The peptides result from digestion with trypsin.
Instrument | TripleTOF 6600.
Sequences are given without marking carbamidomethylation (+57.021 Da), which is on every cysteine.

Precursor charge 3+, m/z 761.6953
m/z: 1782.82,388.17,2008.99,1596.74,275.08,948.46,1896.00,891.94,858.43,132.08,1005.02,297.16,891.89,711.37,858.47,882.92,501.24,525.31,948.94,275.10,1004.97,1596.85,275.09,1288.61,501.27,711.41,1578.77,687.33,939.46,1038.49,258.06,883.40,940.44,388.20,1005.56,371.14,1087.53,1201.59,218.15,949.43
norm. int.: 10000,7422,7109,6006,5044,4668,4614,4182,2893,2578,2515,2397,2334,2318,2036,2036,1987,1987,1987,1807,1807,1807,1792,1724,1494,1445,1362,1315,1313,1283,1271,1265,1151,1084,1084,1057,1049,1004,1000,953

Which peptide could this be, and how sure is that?
NCIIWGNHSNTQFADVAHAK (confidence 99%)

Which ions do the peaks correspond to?
218.15	y2
258.06	b2-NH3
275.08	b2
371.14	b3-NH3
388.17	b3
501.24	b4
525.31	y5
687.33	b5
711.37	y7
858.43	y8
882.92	y16-H2O++
883.40	y16-NH3++
939.46	y17-H2O++
948.46	y17++
1005.02	y18++
1201.59	y11
1288.61	y12
1578.77	y15-H2O
1596.74	y15
1782.82	y16
2008.99	y18